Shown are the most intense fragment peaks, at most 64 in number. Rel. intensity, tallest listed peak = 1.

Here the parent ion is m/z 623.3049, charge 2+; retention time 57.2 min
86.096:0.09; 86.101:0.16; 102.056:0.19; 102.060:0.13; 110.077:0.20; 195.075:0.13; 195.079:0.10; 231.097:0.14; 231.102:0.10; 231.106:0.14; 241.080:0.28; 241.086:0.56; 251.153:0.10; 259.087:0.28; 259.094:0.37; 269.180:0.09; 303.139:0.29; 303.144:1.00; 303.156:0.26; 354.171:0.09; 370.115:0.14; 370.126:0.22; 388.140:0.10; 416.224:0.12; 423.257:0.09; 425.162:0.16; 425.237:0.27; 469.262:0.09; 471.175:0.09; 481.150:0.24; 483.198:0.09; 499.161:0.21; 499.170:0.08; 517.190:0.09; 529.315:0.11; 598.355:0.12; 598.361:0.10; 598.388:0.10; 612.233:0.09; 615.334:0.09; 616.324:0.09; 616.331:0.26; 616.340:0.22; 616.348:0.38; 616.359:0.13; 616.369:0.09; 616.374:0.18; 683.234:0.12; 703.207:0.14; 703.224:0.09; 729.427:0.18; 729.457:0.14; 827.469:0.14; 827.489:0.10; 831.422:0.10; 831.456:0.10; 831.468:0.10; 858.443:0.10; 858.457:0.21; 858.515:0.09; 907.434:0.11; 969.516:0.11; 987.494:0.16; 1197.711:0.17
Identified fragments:
m/z 86.10: L/I immonium
m/z 102.06: a1
m/z 231.10: a2
m/z 241.08: b2-H2O
m/z 259.09: b2
m/z 303.14: y2
m/z 370.13: b3-H2O
m/z 388.14: b3
m/z 416.22: y3
m/z 499.17: b4-H2O
m/z 529.32: y4
m/z 616.35: y5
m/z 729.43: y6
m/z 858.46: y7
m/z 969.52: y8-H2O
Match: EEEEISLIHF
ID confidence: 0.99
Modifications: none; Elemental formula: C56H84N12O20; Calculated mass: 1244.5925 Da; Bonds covered: 7 of 9; Protein match: Protein-S-isoprenylcysteine O-methyltransferase (ICMT, O60725); Residues: 249-258; Organism: Homo sapiens; Neutral mass: 1244.595 Da

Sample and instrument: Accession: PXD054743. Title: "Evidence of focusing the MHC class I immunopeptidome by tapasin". Source species: Homo sapiens. Sample conditions: strain: LCL 721.220; material: B-lymphoblast cell line; genotype: HLA-B*44:05 with tapasin; extract: MHC class I immunoaffinity purified peptides, acid eluted; fraction: 1. Enzyme field: none; sample not digested. Data acquired on TripleTOF 5600.